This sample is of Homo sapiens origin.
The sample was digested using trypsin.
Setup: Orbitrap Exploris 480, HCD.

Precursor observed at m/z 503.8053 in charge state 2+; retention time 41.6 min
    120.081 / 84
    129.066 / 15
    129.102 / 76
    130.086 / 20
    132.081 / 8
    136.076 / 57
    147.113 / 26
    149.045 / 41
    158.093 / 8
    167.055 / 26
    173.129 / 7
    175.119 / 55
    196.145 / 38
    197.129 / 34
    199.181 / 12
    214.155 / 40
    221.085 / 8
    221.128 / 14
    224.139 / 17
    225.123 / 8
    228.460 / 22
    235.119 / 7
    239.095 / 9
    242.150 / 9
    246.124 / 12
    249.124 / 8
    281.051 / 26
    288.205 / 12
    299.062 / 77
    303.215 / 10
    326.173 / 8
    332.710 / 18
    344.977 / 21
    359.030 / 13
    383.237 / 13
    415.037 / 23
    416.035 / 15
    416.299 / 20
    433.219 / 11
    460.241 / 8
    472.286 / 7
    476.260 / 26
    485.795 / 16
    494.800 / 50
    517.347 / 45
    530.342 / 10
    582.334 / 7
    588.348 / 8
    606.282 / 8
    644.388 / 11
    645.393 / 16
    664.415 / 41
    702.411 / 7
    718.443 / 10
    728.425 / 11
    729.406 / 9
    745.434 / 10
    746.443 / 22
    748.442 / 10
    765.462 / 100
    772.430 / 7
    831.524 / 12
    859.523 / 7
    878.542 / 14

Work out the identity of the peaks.
175.119	y1
303.215	y2
416.299	y3
517.347	y4
664.415	y5
332.710	y5^2
765.462	y6
383.237	y6^2
878.542	y7
242.150	b2
158.093	y1-NH3
748.442	y6-NH3
224.139	b2-H2O
225.123	b2-NH3
326.173	b3-NH3
214.155	a2
494.800	precursor-H2O^2
120.081	immonium F

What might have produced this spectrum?
QLTFTLKR
Assignment confidence: 0.99

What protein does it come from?
Nucleolar protein 10 (NOL10, Q9BSC4), residues 642 to 649.